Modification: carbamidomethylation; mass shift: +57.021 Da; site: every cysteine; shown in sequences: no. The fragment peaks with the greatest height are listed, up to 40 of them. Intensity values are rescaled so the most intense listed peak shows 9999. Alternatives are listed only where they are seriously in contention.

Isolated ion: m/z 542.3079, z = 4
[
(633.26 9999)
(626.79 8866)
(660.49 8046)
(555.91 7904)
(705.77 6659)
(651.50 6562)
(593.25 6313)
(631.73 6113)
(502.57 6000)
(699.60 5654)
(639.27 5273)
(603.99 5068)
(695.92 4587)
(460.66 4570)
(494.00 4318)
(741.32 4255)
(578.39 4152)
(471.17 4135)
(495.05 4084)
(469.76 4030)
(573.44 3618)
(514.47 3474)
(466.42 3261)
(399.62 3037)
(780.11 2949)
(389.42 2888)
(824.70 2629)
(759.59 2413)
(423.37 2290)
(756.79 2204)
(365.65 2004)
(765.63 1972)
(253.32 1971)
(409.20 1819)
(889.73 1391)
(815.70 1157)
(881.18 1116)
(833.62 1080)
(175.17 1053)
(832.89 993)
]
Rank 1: IRPNREGDREAIVSALLTR - 99%
Formula: C91H160N32O29
Theoretical neutral mass: 2165.2029 Da
Error: -0.2 ppm
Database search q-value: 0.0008
Observed mass: 2165.202 Da
Peaks accounted for: 175.17 [y1 +R], 389.42 [y3 +LT], 502.57 [y4 +L], 573.44 [y5 +A], 660.49 [y6 +S], 759.59 [y7 +V], 765.63 [y14 2+], 633.26 [y17 3+ +PNR], 469.76 [b8 2+], 365.65 [b9 3+ +R], 832.89 [b15 2+], 555.91 [b15 3+], 889.73 [b16 2+ +L], 253.32 [b2-NH3]

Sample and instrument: In terms of species, the sample is from Gallus gallus. Peptides were produced with trypsin as the protease. The instrument in this experiment was LTQ Orbitrap Velos. Expect fragment mass errors of up to 0.5 m/z.